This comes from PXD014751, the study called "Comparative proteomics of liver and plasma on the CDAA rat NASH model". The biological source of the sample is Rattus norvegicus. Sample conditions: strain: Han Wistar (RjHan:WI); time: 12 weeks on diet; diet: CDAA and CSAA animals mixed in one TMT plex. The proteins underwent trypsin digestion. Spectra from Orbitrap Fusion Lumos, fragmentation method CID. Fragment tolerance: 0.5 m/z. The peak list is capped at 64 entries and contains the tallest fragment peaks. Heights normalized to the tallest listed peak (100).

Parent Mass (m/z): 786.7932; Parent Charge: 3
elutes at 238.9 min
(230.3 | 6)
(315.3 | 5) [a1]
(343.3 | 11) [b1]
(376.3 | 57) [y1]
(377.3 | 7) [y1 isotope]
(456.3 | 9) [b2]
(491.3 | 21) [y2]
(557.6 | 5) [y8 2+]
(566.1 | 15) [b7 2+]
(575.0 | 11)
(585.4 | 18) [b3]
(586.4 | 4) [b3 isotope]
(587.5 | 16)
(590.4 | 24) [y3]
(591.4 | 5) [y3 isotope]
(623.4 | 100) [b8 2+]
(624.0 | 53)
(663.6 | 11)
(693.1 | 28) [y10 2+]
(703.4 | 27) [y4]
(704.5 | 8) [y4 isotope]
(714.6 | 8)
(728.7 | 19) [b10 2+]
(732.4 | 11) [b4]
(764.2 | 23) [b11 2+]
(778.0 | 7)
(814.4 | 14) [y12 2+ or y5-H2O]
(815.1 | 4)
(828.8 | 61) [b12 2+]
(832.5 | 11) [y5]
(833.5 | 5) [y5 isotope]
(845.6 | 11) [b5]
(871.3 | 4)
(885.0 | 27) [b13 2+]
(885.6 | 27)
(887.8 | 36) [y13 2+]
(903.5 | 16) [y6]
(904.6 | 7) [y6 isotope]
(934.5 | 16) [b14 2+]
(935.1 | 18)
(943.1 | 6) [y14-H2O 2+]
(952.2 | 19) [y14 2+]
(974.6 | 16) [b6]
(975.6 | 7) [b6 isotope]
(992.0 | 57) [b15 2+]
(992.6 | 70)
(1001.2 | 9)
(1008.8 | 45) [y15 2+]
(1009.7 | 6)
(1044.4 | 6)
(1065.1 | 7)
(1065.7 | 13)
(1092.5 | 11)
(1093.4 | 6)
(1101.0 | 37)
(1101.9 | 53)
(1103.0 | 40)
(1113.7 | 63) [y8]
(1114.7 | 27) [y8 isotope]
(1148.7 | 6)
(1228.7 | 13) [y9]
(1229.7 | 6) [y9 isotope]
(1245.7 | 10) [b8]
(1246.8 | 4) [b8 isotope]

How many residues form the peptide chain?
16 residues in total.

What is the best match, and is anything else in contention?
(tmt)-LIEFLERDPLAELVDK(tmt)
How sure: near certain, 99%
Also possible: none in contention

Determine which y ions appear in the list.
y1, y2, y3, y4, y5, y6, y8, y9, y10, y13, y14 and y15.

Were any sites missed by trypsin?
The count is 1, after R7.